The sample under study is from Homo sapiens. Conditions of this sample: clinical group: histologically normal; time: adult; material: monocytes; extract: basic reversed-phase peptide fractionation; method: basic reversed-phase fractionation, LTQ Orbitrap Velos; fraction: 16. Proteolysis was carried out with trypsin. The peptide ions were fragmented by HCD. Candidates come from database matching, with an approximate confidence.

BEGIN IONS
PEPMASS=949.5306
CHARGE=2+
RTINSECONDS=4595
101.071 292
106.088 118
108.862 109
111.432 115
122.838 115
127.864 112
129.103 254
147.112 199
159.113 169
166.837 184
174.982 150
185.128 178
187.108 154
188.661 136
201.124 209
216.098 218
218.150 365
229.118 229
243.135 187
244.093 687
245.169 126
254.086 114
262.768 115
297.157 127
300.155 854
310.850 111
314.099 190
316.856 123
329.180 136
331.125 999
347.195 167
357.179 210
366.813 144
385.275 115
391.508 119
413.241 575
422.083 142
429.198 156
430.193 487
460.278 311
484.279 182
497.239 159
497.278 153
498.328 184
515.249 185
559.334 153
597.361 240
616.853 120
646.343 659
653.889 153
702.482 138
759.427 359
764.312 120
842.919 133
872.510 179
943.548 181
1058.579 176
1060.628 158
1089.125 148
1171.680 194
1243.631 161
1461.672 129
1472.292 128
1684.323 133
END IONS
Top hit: VSQDIALLDALIGELEAK (secure)
PTMs: none | Molecular formula: C84H144N20O29 | Calculated mass: 1897.0408 Da | Precursor mass error: +3.1 ppm | Bonds covered: 11 of 17 | Observed mass: 1897.047 Da
Peak assignments:
331.125 int SQD
300.155 int DIA
646.343 y6
413.241 int DIAL
430.193 b4
218.150 y2
759.427 y7
460.278 y4
101.071 imm(Q)
129.103 y1-H2O
357.179 int QDI
201.124 y2-NH3
147.112 y1
943.548 y9
872.510 y8
1058.579 y10
159.113 a2
347.195 y3
429.198 int GELE
187.108 b2
329.180 y3-H2O
297.157 b3-H2O